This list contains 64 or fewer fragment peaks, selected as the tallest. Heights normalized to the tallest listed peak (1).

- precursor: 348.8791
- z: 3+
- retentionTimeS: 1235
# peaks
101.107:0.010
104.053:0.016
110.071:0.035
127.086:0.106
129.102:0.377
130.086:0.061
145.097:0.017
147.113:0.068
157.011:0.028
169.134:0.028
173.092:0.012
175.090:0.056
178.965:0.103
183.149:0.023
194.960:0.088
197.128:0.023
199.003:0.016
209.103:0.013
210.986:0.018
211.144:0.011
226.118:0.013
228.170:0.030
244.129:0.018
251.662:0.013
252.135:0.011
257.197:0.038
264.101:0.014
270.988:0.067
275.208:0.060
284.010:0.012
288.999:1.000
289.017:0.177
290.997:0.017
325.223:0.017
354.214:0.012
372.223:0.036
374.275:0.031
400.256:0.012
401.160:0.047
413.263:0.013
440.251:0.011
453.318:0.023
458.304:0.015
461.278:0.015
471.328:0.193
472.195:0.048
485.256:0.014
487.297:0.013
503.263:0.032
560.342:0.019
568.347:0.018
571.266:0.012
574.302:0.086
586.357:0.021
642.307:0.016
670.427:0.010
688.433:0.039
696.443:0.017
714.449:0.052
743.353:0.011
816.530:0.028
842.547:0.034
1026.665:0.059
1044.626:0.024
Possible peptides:
* AMKKDPVKK | confident, 99%
Error: -0.6 ppm | Protein: Heterogeneous nuclear ribonucleoprotein A/B (HNRNPAB, Q99729) | Protein positions: 146-154 | Neutral mass: 1043.615 Da | Order not shown by the fragments: none
Peak assignments: 147.113 y1, 275.208 y2, 374.275 y3, 471.328 y4, 586.357 y5, 714.449 y6, 842.547 y7, 487.297 y8 2+, 574.302 b5, 129.102 y1-H2O, 130.086 y1-NH3, 257.197 y2-H2O, 453.318 y4-H2O, 568.347 y5-H2O, 696.443 y6-H2O, 413.263 y7-NH3 2+, 175.090 a2, 1044.626 parent, 325.223 PVK internal, 372.223 KKD internal, 440.251 KDPV internal, 503.263 MKKD internal, 101.107 K immonium, 104.053 M immonium

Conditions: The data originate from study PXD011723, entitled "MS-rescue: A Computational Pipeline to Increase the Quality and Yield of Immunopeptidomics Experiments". Species of origin: Homo sapiens. The sample: strain: Jurkat; material: cells; health: T-cell acute lymphoblastic leukemia; treatment: lysis with Triton X-100; dose: 0.113% (w/v); detergent concentration: high relative to critical micelle concentration; extract: HLA class I immunoprecipitation (W6/32); fraction: pooled odd fractions. The samples were not digested with a protease. The experiment used Orbitrap Fusion Lumos as its mass spectrometer.